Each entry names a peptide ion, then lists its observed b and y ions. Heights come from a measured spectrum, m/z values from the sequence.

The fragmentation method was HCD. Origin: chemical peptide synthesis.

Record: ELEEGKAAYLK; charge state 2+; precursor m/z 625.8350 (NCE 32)
* 147.113 -> 91 y_1
* 243.134 -> 63 b_2
* 260.197 -> 50 y_2
* 347.218 -> 1 y_6²⁺
* 372.177 -> 18 b_3
* 375.729 -> 8 y_7²⁺
* 414.709 -> 1 b_8²⁺
* 423.260 -> 29 y_3
* 440.250 -> 16 y_8²⁺
* 494.297 -> 29 y_4
* 501.219 -> 5 b_4
* 504.772 -> 45 y_9²⁺
* 558.241 -> 1 b_5
* 561.314 -> 46 y_10²⁺
* 565.334 -> 53 y_5
* 686.336 -> 4 b_6
* 693.429 -> 18 y_6
* 750.451 -> 98 y_7
* 757.373 -> 6 b_7
* 828.410 -> 13 b_8
* 879.493 -> 78 y_8
* 991.473 -> 19 b_9
* 1008.536 -> 100 y_9
* 1104.557 -> 7 b_10
* 1121.620 -> 4 y_10

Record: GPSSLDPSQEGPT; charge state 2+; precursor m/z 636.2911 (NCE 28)
* 120.066 -> 2 y_1
* 155.081 -> 8 b_2
* 217.118 -> 100 y_2
* 242.114 -> 6 b_3
* 274.140 -> 16 y_3
* 329.146 -> 4 b_4
* 403.182 -> 7 y_4
* 442.230 -> 3 b_5
* 531.241 -> 3 y_5
* 557.257 -> 30 b_6
* 618.273 -> 4 y_6
* 654.309 -> 2 b_7
* 715.326 -> 38 y_7
* 741.341 -> 3 b_8
* 830.353 -> 7 y_8
* 869.400 -> 7 b_9
* 943.437 -> 1 y_9
* 998.443 -> 8 b_10
* 1030.469 -> 1 y_10

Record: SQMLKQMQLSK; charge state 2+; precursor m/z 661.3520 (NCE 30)
* 147.113 -> 19 y_1
* 216.098 -> 100 b_2
* 234.145 -> 45 y_2
* 347.138 -> 53 b_3
* 347.229 -> 21 y_3
* 424.212 -> 1 b_7²⁺
* 431.744 -> 4 y_7²⁺
* 460.222 -> 12 b_4
* 475.287 -> 10 y_4
* 488.241 -> 3 b_8²⁺
* 553.807 -> 23 y_9²⁺
* 588.299 -> 5 b_10²⁺
* 588.317 -> 5 b_5
* 606.328 -> 17 y_5
* 617.836 -> 5 y_10²⁺
* 716.376 -> 17 b_6
* 734.387 -> 28 y_6
* 847.416 -> 9 b_7
* 862.482 -> 45 y_7
* 975.566 -> 29 y_8
* 1088.559 -> 11 b_9
* 1106.606 -> 34 y_9
* 1175.591 -> 4 b_10

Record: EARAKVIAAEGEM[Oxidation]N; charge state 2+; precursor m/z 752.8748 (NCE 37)
* 133.061 -> 19 y_1
* 201.087 -> 12 b_2
* 280.096 -> 100 y_2
* 357.188 -> 16 b_3
* 384.740 -> 1 b_7²⁺
* 409.139 -> 5 y_3
* 420.259 -> 2 b_8²⁺
* 428.225 -> 7 b_4
* 455.777 -> 2 b_9²⁺
* 466.160 -> 8 y_4
* 520.298 -> 5 b_10²⁺
* 548.809 -> 11 b_11²⁺
* 556.320 -> 28 b_5
* 595.203 -> 3 y_5
* 613.330 -> 14 b_12²⁺
* 655.389 -> 40 b_6
* 666.240 -> 6 y_6
* 686.848 -> 2 b_13²⁺
* 737.277 -> 2 y_7
* 768.473 -> 38 b_7
* 839.510 -> 41 b_8
* 910.547 -> 42 b_9
* 1039.589 -> 48 b_10
* 1096.611 -> 23 b_11
* 1225.654 -> 32 b_12

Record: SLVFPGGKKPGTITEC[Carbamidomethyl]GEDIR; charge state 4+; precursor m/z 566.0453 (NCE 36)
* 175.119 -> 19 y_1
* 201.123 -> 59 b_2
* 288.203 -> 100 y_2
* 300.192 -> 19 b_3
* 375.166 -> 5 y_6²⁺
* 403.230 -> 18 y_3
* 447.260 -> 4 b_4
* 532.273 -> 7 y_4
* 589.294 -> 40 y_5
* 605.640 -> 13 y_17³⁺
* 654.663 -> 1 y_18³⁺
* 738.362 -> 3 y_13²⁺
* 749.325 -> 31 y_6
* 802.409 -> 1 y_14²⁺
* 859.431 -> 6 y_16²⁺
* 878.367 -> 17 y_7
* 907.957 -> 12 y_17²⁺
* 979.415 -> 16 y_8
* 1092.499 -> 1 y_9
* 1250.568 -> 2 y_11
* 1347.621 -> 17 y_12
* 1475.716 -> 1 y_13

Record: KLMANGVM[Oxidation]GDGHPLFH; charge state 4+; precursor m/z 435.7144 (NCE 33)
* 156.077 -> 100 y_1
* 242.186 -> 3 b_2
* 257.145 -> 6 y_4²⁺
* 279.657 -> 2 b_5²⁺
* 303.145 -> 15 y_2
* 308.168 -> 2 b_6²⁺
* 325.674 -> 1 y_5²⁺
* 354.185 -> 2 y_6²⁺
* 373.227 -> 4 b_3
* 411.698 -> 2 y_7²⁺
* 416.229 -> 3 y_3
* 440.209 -> 8 y_8²⁺
* 444.264 -> 5 b_4
* 513.282 -> 18 y_4
* 513.727 -> 7 y_9²⁺
* 558.307 -> 1 b_5
* 615.328 -> 11 b_6
* 707.362 -> 2 y_6
* 714.397 -> 2 b_7
* 879.411 -> 1 y_8

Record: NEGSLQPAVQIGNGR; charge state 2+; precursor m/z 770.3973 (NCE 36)
* 175.119 -> 3 y_1
* 232.140 -> 2 y_2
* 244.093 -> 28 b_2
* 301.114 -> 10 b_3
* 346.183 -> 2 y_3
* 388.146 -> 11 b_4
* 403.205 -> 12 y_4
* 456.257 -> 2 y_9²⁺
* 501.230 -> 2 b_5
* 516.289 -> 8 y_5
* 620.344 -> 1 y_12²⁺
* 629.289 -> 1 b_6
* 644.347 -> 12 y_6
* 743.416 -> 6 y_7
* 814.453 -> 6 y_8
* 896.447 -> 1 b_9
* 911.506 -> 100 y_9
* 1039.564 -> 13 y_10
* 1152.648 -> 6 y_11
* 1239.680 -> 3 y_12
* 1296.702 -> 6 y_13

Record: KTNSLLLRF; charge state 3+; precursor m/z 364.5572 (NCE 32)
* 166.086 -> 10 y_1
* 322.187 -> 16 y_2
* 344.193 -> 6 b_3
* 431.225 -> 27 b_4
* 435.271 -> 87 y_3
* 544.309 -> 7 b_5
* 548.355 -> 100 y_4

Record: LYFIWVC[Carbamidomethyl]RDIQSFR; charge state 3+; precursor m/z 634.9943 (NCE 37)
* 175.119 -> 63 y_1
* 277.155 -> 41 b_2
* 409.219 -> 6 y_3
* 424.223 -> 9 b_3
* 590.798 -> 18 y_9²⁺
* 650.362 -> 27 y_5
* 683.838 -> 65 y_10²⁺
* 740.380 -> 43 y_11²⁺
* 765.389 -> 8 y_6
* 813.914 -> 100 y_12²⁺
* 895.446 -> 26 y_13²⁺

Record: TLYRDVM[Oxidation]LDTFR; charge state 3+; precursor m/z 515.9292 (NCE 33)
* 175.119 -> 10 y_1
* 215.139 -> 15 b_2
* 322.187 -> 4 y_2
* 325.169 -> 2 b_5²⁺
* 374.703 -> 2 b_6²⁺
* 399.694 -> 1 y_6²⁺
* 423.235 -> 36 y_3
* 448.221 -> 1 b_7²⁺
* 538.262 -> 27 y_4
* 584.793 -> 7 y_9²⁺
* 612.800 -> 1 b_10²⁺
* 649.330 -> 13 b_5
* 651.346 -> 28 y_5
* 666.324 -> 100 y_10²⁺
* 722.866 -> 13 y_11²⁺
* 748.399 -> 13 b_6
* 798.381 -> 3 y_6
* 895.434 -> 6 b_7
* 897.450 -> 1 y_7
* 1012.477 -> 1 y_8

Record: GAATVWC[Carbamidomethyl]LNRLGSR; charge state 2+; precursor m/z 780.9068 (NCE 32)
* 129.066 -> 15 b_2
* 175.119 -> 100 y_1
* 200.103 -> 58 b_3
* 301.151 -> 98 b_4
* 319.172 -> 37 y_3
* 400.219 -> 40 b_5
* 432.257 -> 49 y_4
* 488.261 -> 19 y_8²⁺
* 581.301 -> 39 y_9²⁺
* 586.298 -> 19 b_6
* 630.835 -> 32 y_10²⁺
* 681.359 -> 31 y_11²⁺
* 716.878 -> 17 y_12²⁺
* 975.515 -> 27 y_8
* 1129.557 -> 44 b_10
* 1161.595 -> 37 y_9
* 1242.641 -> 13 b_11
* 1299.663 -> 12 b_12
* 1386.695 -> 47 b_13

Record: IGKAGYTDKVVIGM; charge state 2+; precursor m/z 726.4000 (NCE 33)
* 150.058 -> 47 y_1
* 171.113 -> 41 b_2
* 207.080 -> 70 y_2
* 299.208 -> 43 b_3
* 320.164 -> 50 y_3
* 370.245 -> 87 b_4
* 419.232 -> 9 y_4
* 427.266 -> 21 b_5
* 467.753 -> 26 b_9²⁺
* 517.287 -> 87 b_10²⁺
* 566.822 -> 100 b_11²⁺
* 590.330 -> 38 b_6
* 623.364 -> 37 b_12²⁺
* 641.347 -> 28 y_12²⁺
* 651.874 -> 5 b_13²⁺
* 669.858 -> 16 y_13²⁺
* 691.377 -> 12 b_7
* 761.423 -> 6 y_7
* 806.404 -> 33 b_8
* 862.470 -> 15 y_8
* 934.499 -> 40 b_9
* 1025.534 -> 6 y_9
* 1033.568 -> 44 b_10
* 1082.555 -> 17 y_10
* 1132.636 -> 76 b_11
* 1153.592 -> 22 y_11
* 1245.720 -> 11 b_12